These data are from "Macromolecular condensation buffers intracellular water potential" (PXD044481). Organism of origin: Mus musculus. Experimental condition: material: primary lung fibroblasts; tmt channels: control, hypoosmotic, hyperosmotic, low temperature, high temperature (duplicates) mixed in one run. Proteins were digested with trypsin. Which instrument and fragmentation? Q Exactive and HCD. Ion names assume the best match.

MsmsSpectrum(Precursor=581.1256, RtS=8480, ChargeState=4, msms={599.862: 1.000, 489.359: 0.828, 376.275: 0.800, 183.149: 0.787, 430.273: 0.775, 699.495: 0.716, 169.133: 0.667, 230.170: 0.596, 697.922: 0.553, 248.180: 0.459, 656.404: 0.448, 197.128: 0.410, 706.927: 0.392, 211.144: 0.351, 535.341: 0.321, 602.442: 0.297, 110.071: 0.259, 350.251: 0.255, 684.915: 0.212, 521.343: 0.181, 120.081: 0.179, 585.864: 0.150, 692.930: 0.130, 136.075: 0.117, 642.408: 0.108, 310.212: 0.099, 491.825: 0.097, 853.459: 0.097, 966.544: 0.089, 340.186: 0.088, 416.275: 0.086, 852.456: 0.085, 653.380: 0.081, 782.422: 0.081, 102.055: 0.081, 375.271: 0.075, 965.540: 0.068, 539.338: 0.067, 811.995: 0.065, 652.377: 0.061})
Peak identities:
102.055 immonium E
183.149 internal-PI-28
211.144 internal-PI
230.170 whole tag
340.186 internal-PIE
350.251 y4^2+
376.275 y1
430.273 b4^2+
489.359 y2
535.341 b6^2+
599.862 b7^2+
602.442 y3
656.404 b8^2+
697.922 b9-18^2+
699.495 y4
706.927 b9^2+
811.995 b11^2+
Best hit: (+229.16)-SQGK(+229.16)PIELTPLPLLK(+229.16) 99%
Modified residues: a TMT 6/10/11-plex tag on the N-terminus, a TMT 6/10/11-plex tag on K4 and a TMT 6/10/11-plex tag on K15
Elemental formula: C100[13C]12H192N21[15N]3O27
Monoisotopic mass: 2320.4702 Da
Share of listed intensity explained: 68%
Bond coverage: 9 of 14
From protein: Serine/threonine-protein phosphatase 2A 56 kDa regulatory subunit epsilon isoform (Ppp2r5e, Q61151)
Position in protein: 38-52
Taxon: Mus musculus
Residues the ladder does not order: S1-K4, P5-I6, P10-L11